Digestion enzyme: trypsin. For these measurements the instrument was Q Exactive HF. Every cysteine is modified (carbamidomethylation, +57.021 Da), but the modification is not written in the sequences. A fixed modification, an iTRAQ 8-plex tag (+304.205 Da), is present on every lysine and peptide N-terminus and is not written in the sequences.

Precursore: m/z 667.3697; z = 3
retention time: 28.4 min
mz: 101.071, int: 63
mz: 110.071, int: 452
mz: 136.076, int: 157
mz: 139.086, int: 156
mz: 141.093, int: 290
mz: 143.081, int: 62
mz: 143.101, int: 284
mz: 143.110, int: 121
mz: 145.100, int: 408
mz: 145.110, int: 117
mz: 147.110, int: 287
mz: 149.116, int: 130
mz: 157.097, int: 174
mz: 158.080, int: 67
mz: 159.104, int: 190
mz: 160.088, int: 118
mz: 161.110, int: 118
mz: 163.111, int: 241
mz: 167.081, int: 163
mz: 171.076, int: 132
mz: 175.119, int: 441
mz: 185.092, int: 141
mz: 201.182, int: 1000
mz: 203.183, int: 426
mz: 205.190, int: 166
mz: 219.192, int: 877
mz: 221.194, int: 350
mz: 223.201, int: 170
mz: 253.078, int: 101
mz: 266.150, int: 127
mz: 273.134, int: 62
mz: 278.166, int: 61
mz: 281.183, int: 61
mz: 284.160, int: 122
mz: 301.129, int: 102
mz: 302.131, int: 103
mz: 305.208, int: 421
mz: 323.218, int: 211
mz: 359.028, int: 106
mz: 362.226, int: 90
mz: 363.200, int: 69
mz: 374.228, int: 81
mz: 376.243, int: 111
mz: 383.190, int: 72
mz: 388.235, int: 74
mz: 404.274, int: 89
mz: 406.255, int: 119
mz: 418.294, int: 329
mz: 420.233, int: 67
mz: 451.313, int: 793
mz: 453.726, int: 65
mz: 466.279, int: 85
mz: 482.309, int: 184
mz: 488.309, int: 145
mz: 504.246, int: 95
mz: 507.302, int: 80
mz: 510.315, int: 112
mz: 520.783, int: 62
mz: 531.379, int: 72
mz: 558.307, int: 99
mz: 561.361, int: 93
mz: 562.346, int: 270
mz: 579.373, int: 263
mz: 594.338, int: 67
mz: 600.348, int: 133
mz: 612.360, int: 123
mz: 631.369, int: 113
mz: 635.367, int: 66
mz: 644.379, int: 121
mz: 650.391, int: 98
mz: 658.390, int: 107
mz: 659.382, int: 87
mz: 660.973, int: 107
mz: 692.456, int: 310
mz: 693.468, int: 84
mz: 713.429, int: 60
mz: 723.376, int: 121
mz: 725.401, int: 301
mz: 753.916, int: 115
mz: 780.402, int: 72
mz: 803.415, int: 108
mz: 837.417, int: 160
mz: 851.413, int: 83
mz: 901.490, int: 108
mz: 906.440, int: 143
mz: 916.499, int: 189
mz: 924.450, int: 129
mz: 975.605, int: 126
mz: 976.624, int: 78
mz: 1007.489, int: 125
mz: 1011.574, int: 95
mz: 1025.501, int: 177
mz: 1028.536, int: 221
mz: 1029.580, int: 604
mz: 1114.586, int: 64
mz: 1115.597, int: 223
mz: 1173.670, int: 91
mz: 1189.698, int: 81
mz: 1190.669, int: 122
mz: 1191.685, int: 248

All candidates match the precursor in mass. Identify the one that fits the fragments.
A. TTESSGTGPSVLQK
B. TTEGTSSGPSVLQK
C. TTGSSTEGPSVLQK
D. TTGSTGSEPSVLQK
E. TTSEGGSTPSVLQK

TTSEGGSTPSVLQK, choice E.

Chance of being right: 99%
Explained peaks:
m/z 101.071: Q immonium
m/z 305.208: whole tag
m/z 406.255: b1+
m/z 451.313: y1+
m/z 488.309: y6++
m/z 507.302: b2+
m/z 561.361: y2-H2O+
m/z 562.346: y2-NH3+
m/z 579.373: y2+
m/z 594.338: b3+
m/z 692.456: y3+
m/z 723.376: b4+
m/z 780.402: b5+
m/z 837.417: b6+
m/z 906.440: b7-H2O+
m/z 924.450: b7+
m/z 975.605: y6+
m/z 1007.489: b8-H2O+
m/z 1025.501: b8+